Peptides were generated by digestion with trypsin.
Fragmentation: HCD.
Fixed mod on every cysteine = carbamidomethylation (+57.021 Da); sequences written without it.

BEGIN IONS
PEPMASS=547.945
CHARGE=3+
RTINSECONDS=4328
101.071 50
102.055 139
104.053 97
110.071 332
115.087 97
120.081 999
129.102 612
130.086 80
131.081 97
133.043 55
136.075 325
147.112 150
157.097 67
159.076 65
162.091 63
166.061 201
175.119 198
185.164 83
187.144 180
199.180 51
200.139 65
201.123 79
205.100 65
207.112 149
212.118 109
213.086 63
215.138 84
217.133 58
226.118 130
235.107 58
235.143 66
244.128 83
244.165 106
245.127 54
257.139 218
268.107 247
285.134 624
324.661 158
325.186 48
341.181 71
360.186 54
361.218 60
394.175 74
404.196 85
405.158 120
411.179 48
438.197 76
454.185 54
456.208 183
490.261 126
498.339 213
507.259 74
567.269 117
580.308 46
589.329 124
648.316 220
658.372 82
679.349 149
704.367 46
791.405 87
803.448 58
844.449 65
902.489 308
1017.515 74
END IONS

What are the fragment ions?
120.081,F immonium
285.134,b2
110.071,H immonium
902.489,y7
257.139,a2
498.339,y4
175.119,y1
456.208,int PDKD
679.349,y11++
405.158,int PFC
658.372,y5
1017.515,y8
341.181,int PDK
133.043,C(cam) immonium

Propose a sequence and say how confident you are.
FHPDKDPFCPILR
ID confidence: almost certain, 99%
Could also be: -

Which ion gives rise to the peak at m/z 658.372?
The m/z 658.372 peak is y5, meaning the last 5 residues (CPILR), charge 1+.